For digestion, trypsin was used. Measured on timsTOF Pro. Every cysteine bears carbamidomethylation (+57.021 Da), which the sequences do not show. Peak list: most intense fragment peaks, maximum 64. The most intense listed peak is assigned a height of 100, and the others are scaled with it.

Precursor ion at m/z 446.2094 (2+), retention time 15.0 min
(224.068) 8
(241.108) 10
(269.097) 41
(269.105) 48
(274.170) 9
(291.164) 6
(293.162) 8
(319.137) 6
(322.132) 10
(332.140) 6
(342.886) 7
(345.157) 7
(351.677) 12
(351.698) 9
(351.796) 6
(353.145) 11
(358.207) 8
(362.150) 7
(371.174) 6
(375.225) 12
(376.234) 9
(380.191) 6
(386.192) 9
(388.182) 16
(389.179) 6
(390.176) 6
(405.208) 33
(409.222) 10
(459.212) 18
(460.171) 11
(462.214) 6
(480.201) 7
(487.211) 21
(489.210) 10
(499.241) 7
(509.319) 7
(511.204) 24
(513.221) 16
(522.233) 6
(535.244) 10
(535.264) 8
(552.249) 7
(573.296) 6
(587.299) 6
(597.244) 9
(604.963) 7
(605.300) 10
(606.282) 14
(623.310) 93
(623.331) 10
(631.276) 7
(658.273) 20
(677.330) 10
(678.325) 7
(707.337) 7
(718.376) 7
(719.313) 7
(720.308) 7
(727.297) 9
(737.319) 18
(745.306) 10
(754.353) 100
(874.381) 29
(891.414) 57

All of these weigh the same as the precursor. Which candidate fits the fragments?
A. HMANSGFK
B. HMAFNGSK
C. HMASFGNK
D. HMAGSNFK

Final answer: B, HMAFNGSK.

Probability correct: 0.99
Explained peaks: y3 (291.164), y4 (405.208), y6 (623.310), y7 (754.353), b2 (269.105), b4 (487.211), b6 (658.273), b7 (745.306), y4-NH3 (388.182), y5-NH3 (535.244), y6-H2O (605.300), y6-NH3 (606.282), y7-NH3 (737.319), b3-H2O (322.132), b7-H2O (727.297), a2 (241.108), a4 (459.212), precursor (891.414), internal FNG (319.137), internal AFNG (390.176)